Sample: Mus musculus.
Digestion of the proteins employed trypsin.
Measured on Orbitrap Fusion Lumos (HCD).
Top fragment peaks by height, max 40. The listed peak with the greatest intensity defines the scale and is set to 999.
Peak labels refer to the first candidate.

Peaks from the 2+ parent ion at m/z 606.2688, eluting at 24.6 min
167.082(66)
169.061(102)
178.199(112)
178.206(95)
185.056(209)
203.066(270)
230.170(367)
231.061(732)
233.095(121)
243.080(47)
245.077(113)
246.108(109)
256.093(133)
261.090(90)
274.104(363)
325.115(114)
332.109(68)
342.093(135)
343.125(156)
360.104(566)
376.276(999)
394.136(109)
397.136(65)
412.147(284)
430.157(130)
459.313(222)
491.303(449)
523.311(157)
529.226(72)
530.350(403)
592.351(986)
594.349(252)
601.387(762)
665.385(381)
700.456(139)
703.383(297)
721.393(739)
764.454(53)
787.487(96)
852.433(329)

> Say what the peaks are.
  376.276 y1
  592.351 y3
  721.393 y4
  231.061 b2
  360.104 b3
  491.303 y2
  230.170 cleaved tag
  852.433 y5
  703.383 y4-18
  203.066 a2
  342.093 b3-18
  233.095 internal EM-28
  245.077 internal DE
  261.090 internal EM
  332.109 a3
  243.080 internal EM-18

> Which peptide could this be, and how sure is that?
DDEMETDK[+229.1629] [99%]

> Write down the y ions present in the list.
y1, y2, y3, y4 and y5.

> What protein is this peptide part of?
Proteasome activator complex subunit 2 (Psme2, P97372), residues 75 to 82.

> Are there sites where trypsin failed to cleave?
It has none.

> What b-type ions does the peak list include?
b2 and b3.